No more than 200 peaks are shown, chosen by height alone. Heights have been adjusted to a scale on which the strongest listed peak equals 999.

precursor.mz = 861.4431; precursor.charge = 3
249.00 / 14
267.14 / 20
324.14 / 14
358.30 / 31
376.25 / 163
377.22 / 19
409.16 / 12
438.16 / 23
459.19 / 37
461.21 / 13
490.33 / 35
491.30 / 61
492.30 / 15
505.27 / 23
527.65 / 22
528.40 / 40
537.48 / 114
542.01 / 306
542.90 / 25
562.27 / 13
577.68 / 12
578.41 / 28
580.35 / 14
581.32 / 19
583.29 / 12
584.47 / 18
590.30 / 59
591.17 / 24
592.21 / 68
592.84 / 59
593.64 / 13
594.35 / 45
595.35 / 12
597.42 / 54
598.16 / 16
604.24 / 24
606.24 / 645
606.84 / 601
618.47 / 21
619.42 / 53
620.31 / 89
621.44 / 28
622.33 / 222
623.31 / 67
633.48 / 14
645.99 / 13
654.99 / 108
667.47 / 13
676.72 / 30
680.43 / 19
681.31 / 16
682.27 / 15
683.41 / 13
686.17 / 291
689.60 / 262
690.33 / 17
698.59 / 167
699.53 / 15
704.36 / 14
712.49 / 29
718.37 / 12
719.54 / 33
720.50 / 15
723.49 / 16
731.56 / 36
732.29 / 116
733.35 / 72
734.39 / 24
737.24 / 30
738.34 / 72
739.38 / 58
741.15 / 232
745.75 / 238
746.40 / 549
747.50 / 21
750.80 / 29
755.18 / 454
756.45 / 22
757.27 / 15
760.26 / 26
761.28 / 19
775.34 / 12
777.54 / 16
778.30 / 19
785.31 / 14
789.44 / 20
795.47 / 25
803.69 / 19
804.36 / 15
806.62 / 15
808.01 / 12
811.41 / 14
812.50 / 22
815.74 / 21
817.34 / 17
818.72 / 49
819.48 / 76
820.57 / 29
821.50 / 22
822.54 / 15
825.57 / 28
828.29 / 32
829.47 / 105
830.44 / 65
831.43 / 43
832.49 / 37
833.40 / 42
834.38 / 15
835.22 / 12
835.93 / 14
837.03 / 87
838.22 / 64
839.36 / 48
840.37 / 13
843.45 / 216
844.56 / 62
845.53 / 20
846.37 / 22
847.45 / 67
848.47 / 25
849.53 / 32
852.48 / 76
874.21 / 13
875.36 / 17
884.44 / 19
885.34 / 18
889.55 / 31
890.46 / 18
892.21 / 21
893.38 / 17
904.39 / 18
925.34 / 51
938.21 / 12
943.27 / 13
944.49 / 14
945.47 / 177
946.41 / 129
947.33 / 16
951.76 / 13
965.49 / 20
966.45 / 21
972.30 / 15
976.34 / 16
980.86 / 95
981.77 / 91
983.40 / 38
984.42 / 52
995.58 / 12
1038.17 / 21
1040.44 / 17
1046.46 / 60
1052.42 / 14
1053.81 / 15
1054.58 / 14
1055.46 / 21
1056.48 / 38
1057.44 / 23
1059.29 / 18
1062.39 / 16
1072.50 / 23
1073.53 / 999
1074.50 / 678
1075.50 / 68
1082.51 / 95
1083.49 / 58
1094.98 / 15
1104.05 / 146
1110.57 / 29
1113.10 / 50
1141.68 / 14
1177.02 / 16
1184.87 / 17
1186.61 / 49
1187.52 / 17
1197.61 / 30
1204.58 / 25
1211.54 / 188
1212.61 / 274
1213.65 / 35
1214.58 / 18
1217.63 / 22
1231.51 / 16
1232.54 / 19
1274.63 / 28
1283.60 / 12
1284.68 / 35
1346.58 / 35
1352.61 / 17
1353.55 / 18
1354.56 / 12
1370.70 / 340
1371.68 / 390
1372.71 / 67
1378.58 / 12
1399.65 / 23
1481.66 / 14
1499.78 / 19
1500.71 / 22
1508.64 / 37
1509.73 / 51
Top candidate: (tmt)-QTYPPEHEPSIPEN(deam)LEDK(tmt) (medium, 70%)
Precursor neutral mass: 2581.307 Da
Marked peaks:
376.25  y1
377.22  y1 M+1
459.19  b2
491.30  y2
492.30  y2 M+1
542.01  b7 2+
606.24  b8 2+
620.31  y3
621.44  y3 M+1
622.33  b3
623.31  b3 M+1
654.99  b9 2+
686.17  y10 2+
689.60  b10-H2O 2+
698.59  b10 2+
745.75  b11-H2O 2+
755.18  b11 2+
819.48  y12 2+
945.47  b6
946.41  b6 M+1
980.86  y15 2+
1046.46  b16 2+
1056.48  y7-H2O
1057.44  y7-H2O M+1
1074.50  y7
1075.50  y7 M+1
1082.51  b7
1083.49  b7 M+1
1104.05  b17 2+ or y17-H2O 2+
1113.10  y17 2+
1211.54  b8
1274.63  y9
1371.68  y10
1372.71  y10 M+1
1500.71  y11
1508.64  b11

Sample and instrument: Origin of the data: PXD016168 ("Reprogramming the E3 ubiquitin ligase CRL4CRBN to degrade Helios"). The sample comes from Homo sapiens. Sample details: run type: fraction series; strain: Jurkat; material: cells; health: T-cell acute lymphoblastic leukemia cell line; time: 4 hours; tmt channels: vehicle (DMSO) x3, ALV1 1 µM, ALV2 1 µM; fraction: 6. Proteins were digested with trypsin. The measurements used Orbitrap Fusion Lumos as the mass spectrometer and CID for fragmentation. Fragment tolerance: 0.5 m/z.